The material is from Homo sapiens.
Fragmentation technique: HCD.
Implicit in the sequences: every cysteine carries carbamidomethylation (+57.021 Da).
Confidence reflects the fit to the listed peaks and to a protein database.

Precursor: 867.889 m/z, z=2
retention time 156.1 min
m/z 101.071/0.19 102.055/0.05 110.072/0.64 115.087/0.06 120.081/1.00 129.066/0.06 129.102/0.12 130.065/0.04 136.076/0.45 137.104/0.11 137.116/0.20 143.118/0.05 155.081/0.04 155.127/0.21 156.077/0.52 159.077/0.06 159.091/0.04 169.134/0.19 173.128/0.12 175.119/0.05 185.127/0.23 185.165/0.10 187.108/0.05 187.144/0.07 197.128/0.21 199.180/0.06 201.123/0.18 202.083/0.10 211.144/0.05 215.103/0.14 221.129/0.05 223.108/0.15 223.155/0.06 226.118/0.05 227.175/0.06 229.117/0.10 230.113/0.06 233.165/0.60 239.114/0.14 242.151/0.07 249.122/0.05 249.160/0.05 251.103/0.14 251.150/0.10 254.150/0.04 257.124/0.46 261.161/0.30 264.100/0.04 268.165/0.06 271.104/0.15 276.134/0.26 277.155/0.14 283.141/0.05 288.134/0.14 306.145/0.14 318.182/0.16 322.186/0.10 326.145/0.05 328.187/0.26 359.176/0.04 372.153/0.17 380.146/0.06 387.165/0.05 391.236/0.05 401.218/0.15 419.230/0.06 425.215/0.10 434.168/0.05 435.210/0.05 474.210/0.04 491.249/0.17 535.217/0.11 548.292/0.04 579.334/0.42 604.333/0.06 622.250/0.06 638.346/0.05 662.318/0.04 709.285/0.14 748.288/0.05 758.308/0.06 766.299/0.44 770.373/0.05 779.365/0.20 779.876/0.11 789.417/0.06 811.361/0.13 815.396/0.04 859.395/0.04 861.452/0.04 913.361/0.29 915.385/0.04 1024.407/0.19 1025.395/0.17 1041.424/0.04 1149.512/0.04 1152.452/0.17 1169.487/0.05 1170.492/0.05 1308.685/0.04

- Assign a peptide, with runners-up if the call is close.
  LFGTFQQFGSSYDTH [99%]

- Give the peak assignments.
  156.08 y1 | 257.12 y2 | 372.15 y3 | 535.22 y4 | 622.25 y5 | 709.29 y6 | 766.30 y7 | 913.36 y8 | 1041.42 y9 | 1169.49 y10 | 811.36 y14++ | 261.16 b2 | 318.18 b3 | 419.23 b4 | 239.11 y2-H2O | 748.29 y7-H2O | 1024.41 y9-NH3 | 1152.45 y10-NH3 | 401.22 b4-H2O | 548.29 b5-H2O | 233.17 a2 | 391.24 a4 | 859.40 precursor-NH3++ | 159.08 internal GT | 221.13 internal TF-CO | 223.11 internal SY-CO | 249.12 internal TF | 251.10 internal SY | 276.13 internal FQ | 288.13 internal FGT-H2O | 306.15 internal FGT | 380.15 internal YDT | 101.07 imm(Q) | 110.07 imm(H) | 120.08 imm(F) | 136.08 imm(Y) | 1170.49 y10 M+1

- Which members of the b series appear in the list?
  b2, b3 and b4.

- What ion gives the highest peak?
  The peak at m/z 120.081 belongs to imm(F), i.e. the immonium ion of phenylalanine.

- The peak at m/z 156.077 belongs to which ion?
  m/z 156.077, ion y1, the last residue (H), charge 1+.

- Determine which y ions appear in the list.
  y1, y2, y3, y4, y5, y6, y7, y8, y9, y10 and y14.